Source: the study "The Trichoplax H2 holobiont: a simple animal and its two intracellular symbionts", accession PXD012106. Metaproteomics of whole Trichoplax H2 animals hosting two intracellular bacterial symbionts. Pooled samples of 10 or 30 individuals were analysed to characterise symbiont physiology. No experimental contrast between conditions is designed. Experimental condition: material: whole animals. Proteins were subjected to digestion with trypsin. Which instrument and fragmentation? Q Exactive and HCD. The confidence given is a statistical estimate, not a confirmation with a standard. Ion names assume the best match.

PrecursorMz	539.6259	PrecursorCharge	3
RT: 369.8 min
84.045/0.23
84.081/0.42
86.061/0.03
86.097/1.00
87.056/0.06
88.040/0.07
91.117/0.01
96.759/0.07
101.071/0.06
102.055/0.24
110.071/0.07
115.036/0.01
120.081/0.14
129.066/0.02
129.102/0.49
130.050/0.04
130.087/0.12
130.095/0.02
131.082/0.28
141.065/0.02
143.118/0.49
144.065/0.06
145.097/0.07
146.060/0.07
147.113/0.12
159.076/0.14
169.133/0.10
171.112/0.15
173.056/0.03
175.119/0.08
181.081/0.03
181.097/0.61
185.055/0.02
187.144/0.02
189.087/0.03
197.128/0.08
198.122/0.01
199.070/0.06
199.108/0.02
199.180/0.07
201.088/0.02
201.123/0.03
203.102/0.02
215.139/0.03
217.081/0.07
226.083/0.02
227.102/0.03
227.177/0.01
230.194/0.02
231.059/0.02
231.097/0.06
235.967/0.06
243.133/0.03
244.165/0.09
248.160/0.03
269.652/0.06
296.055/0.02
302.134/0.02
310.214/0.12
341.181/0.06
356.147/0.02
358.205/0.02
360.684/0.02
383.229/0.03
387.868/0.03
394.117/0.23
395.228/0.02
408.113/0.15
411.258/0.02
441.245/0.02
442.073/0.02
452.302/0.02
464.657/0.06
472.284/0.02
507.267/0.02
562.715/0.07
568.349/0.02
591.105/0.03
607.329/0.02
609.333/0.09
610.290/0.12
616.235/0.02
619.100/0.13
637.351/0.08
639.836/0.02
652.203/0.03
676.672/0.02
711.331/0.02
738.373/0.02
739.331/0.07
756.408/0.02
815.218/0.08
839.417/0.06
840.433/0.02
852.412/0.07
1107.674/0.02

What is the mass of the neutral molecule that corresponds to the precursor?
1615.856 Da, where the mass equals 3 times (m/z − 1.00728).

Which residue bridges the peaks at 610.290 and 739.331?
Difference 129.041, in line with glutamate (E) (residue mass 129.043).

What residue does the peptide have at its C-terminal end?
Lysine, K.

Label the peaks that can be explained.
y1 +K = 147.113, y2 +T = 248.160, y3 +F = 395.228, y5 +LE = 637.351, y6++ +K = 383.229, b5 = 610.290, b6 +E = 739.331, b7 +L = 852.412, y1-H2O = 129.102, y1-NH3 = 130.087, a1 = 84.045, imm K-NH3 = 84.081, imm L/I = 86.097, imm D = 88.040, imm Q = 101.071, imm E = 102.055, imm F = 120.081

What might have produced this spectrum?
(pyro)-QQRVDELKLEFTK (good, 95%)

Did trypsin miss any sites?
Missed sites: 2, after R3 and K8.

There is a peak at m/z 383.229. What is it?
Peak m/z 383.229 -> y6++: the last 6 residues (KLEFTK), charge 2+.